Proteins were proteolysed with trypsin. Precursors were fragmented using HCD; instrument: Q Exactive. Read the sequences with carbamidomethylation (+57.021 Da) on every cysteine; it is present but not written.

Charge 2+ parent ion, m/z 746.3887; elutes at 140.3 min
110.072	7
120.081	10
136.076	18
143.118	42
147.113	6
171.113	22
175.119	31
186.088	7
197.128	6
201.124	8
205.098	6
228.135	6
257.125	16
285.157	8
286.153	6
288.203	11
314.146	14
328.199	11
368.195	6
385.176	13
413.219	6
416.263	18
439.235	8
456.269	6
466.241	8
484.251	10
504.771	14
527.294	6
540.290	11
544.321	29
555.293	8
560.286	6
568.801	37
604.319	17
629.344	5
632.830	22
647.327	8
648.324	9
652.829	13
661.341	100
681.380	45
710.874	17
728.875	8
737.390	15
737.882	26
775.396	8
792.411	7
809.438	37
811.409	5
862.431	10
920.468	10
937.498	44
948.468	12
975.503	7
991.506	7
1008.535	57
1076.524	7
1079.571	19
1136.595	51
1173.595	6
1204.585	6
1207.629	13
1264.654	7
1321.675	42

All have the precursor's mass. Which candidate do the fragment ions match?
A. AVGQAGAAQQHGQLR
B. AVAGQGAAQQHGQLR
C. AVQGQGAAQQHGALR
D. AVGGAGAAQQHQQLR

D

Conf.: secure, 99%
What each peak is: 110.072 imm. H; 143.118 a2; 171.113 b2; 175.119 y1; 186.088 internal GGA; 228.135 b3; 257.125 internal QQ; 285.157 b4; 288.203 y2; 413.219 b6; 416.263 y3; 466.241 b7-H2O; 484.251 b7; 504.771 y8++; 527.294 y4-NH3; 540.290 y9++; 544.321 y4; 555.293 b8; 560.286 y10-NH3++; 568.801 y10++; 604.319 y11++; 632.830 y12++; 652.829 y13-NH3++; 661.341 y13++; 681.380 y5; 710.874 y14++; 737.390 precursor-H2O++; 737.882 precursor-NH3++; 792.411 y6-NH3; 809.438 y6; 811.409 b10; 920.468 y7-NH3; 937.498 y7; 948.468 b11; 991.506 y8-NH3; 1008.535 y8; 1076.524 b12; 1079.571 y9; 1136.595 y10; 1204.585 b13; 1207.629 y11; 1264.654 y12; 1321.675 y13